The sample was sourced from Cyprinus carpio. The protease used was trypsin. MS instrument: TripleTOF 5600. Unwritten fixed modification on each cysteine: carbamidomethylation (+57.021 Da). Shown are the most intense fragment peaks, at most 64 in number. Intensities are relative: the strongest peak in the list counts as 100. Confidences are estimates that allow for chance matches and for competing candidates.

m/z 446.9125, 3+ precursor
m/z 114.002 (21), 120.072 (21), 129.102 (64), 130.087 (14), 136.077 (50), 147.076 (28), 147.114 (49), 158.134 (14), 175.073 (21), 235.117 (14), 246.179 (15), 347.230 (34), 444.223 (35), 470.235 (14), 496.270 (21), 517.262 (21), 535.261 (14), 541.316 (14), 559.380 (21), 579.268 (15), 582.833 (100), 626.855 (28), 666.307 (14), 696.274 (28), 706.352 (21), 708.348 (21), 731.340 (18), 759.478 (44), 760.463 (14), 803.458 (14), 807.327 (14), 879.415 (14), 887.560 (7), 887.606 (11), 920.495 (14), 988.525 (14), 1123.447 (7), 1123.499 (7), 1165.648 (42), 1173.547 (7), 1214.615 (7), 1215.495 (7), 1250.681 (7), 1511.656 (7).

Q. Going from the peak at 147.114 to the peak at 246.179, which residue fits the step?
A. The residue matching the gap of 99.065 is valine (V), residue mass 99.068.

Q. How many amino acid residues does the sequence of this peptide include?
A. Peptide length = 13 residues.

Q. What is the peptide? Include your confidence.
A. SSGGYKAEVITVK
Confidence in the match: 0.99

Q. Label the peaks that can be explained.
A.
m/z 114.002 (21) unknown, 120.072 (21) unknown, 129.102 (64) y1-H2O, 130.087 (14) y1-NH3, 136.077 (50) imm(Y), 147.076 (28) a2, 147.114 (49) y1, 158.134 (14) unknown, 175.073 (21) b2, 235.117 (14) unknown, 246.179 (15) y2, 347.230 (34) y3, 444.223 (35) unknown, 470.235 (14) unknown, 496.270 (21) unknown, 517.262 (21) unknown, 535.261 (14) unknown, 541.316 (14) unknown, 559.380 (21) y5, 579.268 (15) unknown, 582.833 (100) y11²⁺, 626.855 (28) unknown, 666.307 (14) unknown, 696.274 (28) unknown, 706.352 (21) unknown, 708.348 (21) unknown, 731.340 (18) unknown, 759.478 (44) unknown, 760.463 (14) unknown, 803.458 (14) unknown, 807.327 (14) unknown, 879.415 (14) b9, 887.560 (7) y8, 887.606 (11) unknown, 920.495 (14) unknown, 988.525 (14) unknown, 1123.447 (7) unknown, 1123.499 (7) unknown, 1165.648 (42) unknown, 1173.547 (7) unknown, 1214.615 (7) unknown, 1215.495 (7) unknown, 1250.681 (7) unknown, 1511.656 (7) unknown.

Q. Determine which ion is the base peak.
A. Assignment for m/z 582.833: y11²⁺, i.e. the last 11 residues (GGYKAEVITVK), charge 2+.

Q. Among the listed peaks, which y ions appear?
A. y1, y2, y3, y5, y8 and y11.

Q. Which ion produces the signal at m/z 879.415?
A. The peak at m/z 879.415 is the ion b9, which here means the first 9 residues (SSGGYKAEV), charge 1+.

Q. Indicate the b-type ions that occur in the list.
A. b2 and b9.